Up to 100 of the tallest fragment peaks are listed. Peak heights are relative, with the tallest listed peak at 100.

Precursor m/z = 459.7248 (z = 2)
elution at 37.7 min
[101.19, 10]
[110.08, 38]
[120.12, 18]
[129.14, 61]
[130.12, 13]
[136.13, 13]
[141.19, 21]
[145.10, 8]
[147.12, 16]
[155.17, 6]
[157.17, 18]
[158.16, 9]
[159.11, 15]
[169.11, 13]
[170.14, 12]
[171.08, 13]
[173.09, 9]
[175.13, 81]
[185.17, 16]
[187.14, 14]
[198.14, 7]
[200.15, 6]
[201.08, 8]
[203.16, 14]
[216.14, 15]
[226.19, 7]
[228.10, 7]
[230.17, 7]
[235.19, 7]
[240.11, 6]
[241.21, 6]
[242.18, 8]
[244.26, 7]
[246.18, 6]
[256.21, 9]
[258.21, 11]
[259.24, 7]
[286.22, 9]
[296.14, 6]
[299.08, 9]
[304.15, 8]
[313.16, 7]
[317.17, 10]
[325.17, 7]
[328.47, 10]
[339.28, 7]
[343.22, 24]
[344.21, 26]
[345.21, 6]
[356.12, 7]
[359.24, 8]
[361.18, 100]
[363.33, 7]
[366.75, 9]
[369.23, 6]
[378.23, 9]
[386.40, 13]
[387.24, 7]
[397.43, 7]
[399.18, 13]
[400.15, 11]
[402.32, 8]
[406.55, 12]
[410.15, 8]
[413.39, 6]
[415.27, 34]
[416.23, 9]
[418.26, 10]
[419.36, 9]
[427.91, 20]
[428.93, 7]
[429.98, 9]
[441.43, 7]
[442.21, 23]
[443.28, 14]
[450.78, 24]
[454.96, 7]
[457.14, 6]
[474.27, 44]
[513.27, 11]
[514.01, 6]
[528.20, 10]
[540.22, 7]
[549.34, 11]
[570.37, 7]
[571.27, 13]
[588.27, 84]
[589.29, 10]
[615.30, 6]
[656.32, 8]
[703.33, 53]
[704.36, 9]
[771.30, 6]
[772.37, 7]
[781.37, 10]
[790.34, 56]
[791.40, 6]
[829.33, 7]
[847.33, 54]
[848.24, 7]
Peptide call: AGSDNIWR
Conf.: 99%
Elemental formula: C39H59N13O13 | Calculated monoisotopic mass: 917.4355 Da | Precursor error: -0.5 ppm | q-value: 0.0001 | Order not fixed by the main ion series: none
Assignments: 175.13 -> y1 | 361.18 -> y2 | 474.27 -> y3 | 588.27 -> y4 | 703.33 -> y5 | 790.34 -> y6 | 847.33 -> y7 | 129.14 -> b2 | 216.14 -> b3 | 343.22 -> y2-H2O | 457.14 -> y3-NH3 | 571.27 -> y4-NH3 | 772.37 -> y6-H2O | 829.33 -> y7-H2O | 198.14 -> b3-H2O | 313.16 -> b4-H2O | 540.22 -> b6-H2O | 450.78 -> precursor-H2O++ | 159.11 -> W immonium | 589.29 -> y4 M+1 | 704.36 -> y5 M+1 | 791.40 -> y6 M+1 | 848.24 -> y7 M+1

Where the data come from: The sample material stems from Salmonella phage SPN3US. Peptides were generated by digestion with trypsin. Acquired on Orbitrap Fusion Lumos. Fragments were measured at unit resolution, so match them within 0.5 m/z.